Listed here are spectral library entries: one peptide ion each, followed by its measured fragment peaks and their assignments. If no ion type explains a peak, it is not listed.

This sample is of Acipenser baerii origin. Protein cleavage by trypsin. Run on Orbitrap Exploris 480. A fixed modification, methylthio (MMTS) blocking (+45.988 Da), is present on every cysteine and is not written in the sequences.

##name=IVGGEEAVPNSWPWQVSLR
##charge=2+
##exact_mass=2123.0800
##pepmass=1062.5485
n, m/z, Relative, Ion
1, 175.119, 16, y1
2, 185.162, 25, a2
3, 244.093, 19, internal GGE
4, 300.157, 13, internal EAV
5, 373.135, 23, internal GGEE
6, 375.236, 25, y3
7, 456.241, 14, b5
8, 474.306, 15, y4
9, 585.288, 15, b6
10, 628.332, 29, a7
11, 638.315, 19, b7-H2O
12, 656.325, 90, b7
13, 727.401, 11, a8
14, 755.394, 26, b8
15, 868.465, 14, y7-NH3
16, 885.494, 159, y7
17, 1071.575, 34, y8
18, 1158.604, 30, y9
19, 1272.649, 23, y10
20, 1352.677, 49, y11-NH3
21, 1369.701, 999, y11
22, 1468.768, 85, y12
23, 1539.801, 50, y13
24, 1668.846, 28, y14
END
Confidence: 99%

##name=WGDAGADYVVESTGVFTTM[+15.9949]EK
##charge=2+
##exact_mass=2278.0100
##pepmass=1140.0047
n, m/z, Relative, Ion
1, 120.081, 567, imm F
2, 147.113, 405, y1
3, 159.092, 627, imm W
4, 506.226, 213, y4-H2O
5, 524.239, 209, y4
6, 625.287, 421, y5
7, 673.267, 242, b7
8, 708.361, 396, y6-CH4SO
9, 772.349, 592, y6
10, 928.443, 362, y8
11, 935.399, 293, b9
12, 1029.499, 298, y9
13, 1052.527, 666, y10-CH4SO
14, 1116.529, 739, y10
15, 1245.567, 869, y11
16, 1280.639, 706, y12-CH4SO
17, 1344.641, 999, y12
18, 1443.714, 478, y13
END
Confidence: 99%

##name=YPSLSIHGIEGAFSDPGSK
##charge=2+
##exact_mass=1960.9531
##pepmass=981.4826
n, m/z, Relative, Ion
1, 110.071, 58, imm H
2, 120.081, 52, imm F
3, 129.102, 90, y1-H2O
4, 136.076, 66, imm Y
5, 147.113, 58, y1
6, 234.145, 71, y2
7, 291.166, 64, y3
8, 330.145, 34, b3-H2O
9, 348.159, 34, b3
10, 370.208, 70, y4-H2O
11, 388.219, 999, y4
12, 530.264, 50, b5-H2O
13, 737.347, 48, y7
14, 798.414, 120, b7
15, 855.441, 70, b8
16, 865.406, 72, y9
17, 1164.553, 220, y12
18, 1301.613, 230, y13
19, 1574.748, 451, b15
END
Confidence: 99%

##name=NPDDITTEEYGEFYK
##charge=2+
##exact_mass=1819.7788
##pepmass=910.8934
n, m/z, Relative, Ion
1, 120.081, 814, imm F
2, 147.114, 667, y1
3, 195.079, 405, b2-NH3
4, 212.104, 460, b2
5, 328.114, 844, internal PDD
6, 425.130, 392, b4-NH3
7, 442.155, 828, b4
8, 457.245, 396, y3
9, 555.244, 185, b5
10, 643.312, 567, y5
11, 806.373, 653, y6
12, 935.413, 481, y7
13, 1064.458, 583, y8
14, 1165.503, 999, y9
15, 1249.533, 237, y10-NH3
16, 1494.666, 413, y12
END
Confidence: 99%